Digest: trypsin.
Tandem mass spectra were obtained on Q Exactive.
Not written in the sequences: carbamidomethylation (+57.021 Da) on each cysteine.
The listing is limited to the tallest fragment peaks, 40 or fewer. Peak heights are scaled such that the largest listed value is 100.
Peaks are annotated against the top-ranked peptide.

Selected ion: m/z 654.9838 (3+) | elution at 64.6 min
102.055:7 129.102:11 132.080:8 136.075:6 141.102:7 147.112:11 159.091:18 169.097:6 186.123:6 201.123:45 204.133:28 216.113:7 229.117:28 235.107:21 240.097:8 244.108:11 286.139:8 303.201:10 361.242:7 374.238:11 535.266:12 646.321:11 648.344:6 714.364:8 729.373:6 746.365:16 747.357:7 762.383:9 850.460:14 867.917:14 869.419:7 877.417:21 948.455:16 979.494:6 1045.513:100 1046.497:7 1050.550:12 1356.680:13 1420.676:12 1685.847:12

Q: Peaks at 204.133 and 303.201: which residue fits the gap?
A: The interval measures 99.068 and matches valine (V), residue mass 99.068.

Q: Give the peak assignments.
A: 147.112 y1 +K; 204.133 y2 +G; 303.201 y3 +V; 374.238 y4 +A; 646.321 y12(2+); 1420.676 y13 +E; 746.365 y14(2+) +A; 867.917 y16(2+) +GW; 229.117 b2 +VE; 286.139 b3 +G; 129.102 y1-H2O; 186.123 y2-H2O; 1356.680 y13-CH4SO; 714.364 y14-CH4SO(2+); 201.123 a2; 102.055 immonium E; 159.091 immonium W

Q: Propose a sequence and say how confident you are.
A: VEGWAESQSM(ox)HAFLAVGK, very strong

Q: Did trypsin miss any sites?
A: No site was missed.

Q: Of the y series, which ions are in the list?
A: y1, y2, y3, y4, y12, y13, y14 and y16.

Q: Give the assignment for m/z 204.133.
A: The ion y2 gives the peak at m/z 204.133; it corresponds to the last 2 residues (GK), charge 1+.